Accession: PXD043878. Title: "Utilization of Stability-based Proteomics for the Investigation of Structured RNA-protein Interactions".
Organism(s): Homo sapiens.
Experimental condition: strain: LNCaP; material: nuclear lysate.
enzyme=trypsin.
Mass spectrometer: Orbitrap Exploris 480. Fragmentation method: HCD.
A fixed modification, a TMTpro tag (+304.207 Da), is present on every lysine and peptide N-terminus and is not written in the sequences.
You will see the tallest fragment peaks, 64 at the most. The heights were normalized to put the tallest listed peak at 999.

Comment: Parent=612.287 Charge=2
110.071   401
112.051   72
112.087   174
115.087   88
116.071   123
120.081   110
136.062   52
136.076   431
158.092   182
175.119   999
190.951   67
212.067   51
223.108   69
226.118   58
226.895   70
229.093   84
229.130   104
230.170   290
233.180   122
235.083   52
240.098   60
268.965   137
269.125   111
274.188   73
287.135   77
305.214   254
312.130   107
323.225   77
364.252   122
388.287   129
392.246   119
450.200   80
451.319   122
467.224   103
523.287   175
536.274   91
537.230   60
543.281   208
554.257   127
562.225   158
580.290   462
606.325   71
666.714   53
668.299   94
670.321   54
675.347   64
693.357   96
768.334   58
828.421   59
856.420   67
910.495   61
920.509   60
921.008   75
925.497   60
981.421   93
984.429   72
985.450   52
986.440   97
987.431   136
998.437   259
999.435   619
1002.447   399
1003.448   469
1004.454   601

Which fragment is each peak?
175.119 -> y(1) +R, 467.224 -> y(3) +YE, 554.257 -> y(4) +S, 392.246 -> b(1) +S, 523.287 -> b(2) +M, 670.321 -> b(3) +M[Oxidation], 158.092 -> y(1)-NH3, 287.135 -> y(2)-NH3, 450.200 -> y(3)-NH3, 537.230 -> y(4)-NH3, 768.334 -> y(6)-CH4SO, 606.325 -> b(3)-CH4SO, 693.357 -> b(4)-CH4SO, 856.420 -> b(5)-CH4SO, 364.252 -> a(1), 580.290 -> prec-CH4SO(2+), 112.087 -> imm R-NH3, 136.076 -> imm Y, 305.214 -> tag ion

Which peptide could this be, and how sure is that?
- SMM[Oxidation]SYER: 95%

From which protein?
Protein SON (SON, P18583), residues 1016 to 1022.

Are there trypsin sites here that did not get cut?
The peptide contains none.

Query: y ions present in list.
y1, y3 and y4.

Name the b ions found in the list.
b1, b2 and b3.